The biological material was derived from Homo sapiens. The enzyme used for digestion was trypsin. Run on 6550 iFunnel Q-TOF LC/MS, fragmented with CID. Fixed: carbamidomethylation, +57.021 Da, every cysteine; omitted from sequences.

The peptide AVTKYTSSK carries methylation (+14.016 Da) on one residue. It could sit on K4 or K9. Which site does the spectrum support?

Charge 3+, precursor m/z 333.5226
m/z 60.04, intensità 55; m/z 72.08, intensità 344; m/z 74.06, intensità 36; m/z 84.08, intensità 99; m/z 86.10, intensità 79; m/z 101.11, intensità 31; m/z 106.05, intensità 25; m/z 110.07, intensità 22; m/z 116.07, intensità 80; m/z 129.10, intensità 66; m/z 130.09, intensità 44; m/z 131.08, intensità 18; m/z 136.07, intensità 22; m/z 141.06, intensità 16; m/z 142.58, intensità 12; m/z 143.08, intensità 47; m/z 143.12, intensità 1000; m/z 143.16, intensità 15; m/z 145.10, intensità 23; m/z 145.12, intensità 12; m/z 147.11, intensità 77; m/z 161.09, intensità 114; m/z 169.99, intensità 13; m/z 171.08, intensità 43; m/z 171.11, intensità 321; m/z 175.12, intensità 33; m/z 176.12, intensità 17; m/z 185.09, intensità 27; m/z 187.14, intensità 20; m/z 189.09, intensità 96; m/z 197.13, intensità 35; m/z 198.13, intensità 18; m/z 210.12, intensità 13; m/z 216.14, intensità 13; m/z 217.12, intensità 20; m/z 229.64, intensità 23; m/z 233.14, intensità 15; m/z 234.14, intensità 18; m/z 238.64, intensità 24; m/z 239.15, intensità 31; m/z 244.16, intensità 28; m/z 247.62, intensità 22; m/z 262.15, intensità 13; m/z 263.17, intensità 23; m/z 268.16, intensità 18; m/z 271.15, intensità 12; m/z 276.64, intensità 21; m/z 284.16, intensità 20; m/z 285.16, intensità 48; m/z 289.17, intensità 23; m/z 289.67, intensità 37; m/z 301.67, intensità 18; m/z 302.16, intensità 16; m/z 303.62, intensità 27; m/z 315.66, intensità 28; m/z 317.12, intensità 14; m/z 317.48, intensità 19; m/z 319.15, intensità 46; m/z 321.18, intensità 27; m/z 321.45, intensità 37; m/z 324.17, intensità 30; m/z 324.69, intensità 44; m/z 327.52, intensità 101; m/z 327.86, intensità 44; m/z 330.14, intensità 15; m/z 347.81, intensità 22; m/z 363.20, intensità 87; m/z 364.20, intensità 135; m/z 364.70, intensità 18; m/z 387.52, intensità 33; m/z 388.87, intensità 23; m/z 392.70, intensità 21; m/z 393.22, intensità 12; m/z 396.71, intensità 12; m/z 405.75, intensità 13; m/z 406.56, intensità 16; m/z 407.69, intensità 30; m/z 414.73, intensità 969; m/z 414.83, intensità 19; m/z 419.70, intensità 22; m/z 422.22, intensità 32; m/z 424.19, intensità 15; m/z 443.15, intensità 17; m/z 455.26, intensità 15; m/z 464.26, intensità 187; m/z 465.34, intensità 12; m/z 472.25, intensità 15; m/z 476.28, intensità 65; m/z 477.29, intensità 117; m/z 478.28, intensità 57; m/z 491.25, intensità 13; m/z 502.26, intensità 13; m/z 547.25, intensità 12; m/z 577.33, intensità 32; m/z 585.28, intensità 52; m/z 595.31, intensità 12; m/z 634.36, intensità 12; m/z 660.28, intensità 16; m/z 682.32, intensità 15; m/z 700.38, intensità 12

The evidence from y1 at 147.11, y3(2+) at 161.09 and y5 at 585.28 fits K4 and not K9. The residue carrying it is K4: AVTK(me)YTSSK.

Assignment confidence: 90%
Ions assigned: 147.11 is y1 +K, 74.06 is y1(2+), 321.18 is y3 +SS, 161.09 is y3(2+), 422.22 is y4 +T, 585.28 is y5 +Y, 364.20 is y6(2+) +K(me), 414.73 is y7(2+) +T, 464.26 is y8(2+) +V, 171.11 is b2 +AV, 577.33 is b5 +TK(me)Y, 289.17 is b5(2+), 129.10 is y1-H2O, 130.09 is y1-NH3, 216.14 is y2-H2O, 217.12 is y2-NH3, 455.26 is y8-H2O(2+), 143.12 is a2, 244.16 is a3, 327.52 is p-H2O(3+), 171.08 is int TS-H2O, 189.09 is int TS, 60.04 is immonium S, 72.08 is immonium V, 84.08 is immonium K-NH3, 101.11 is immonium K, 136.07 is immonium Y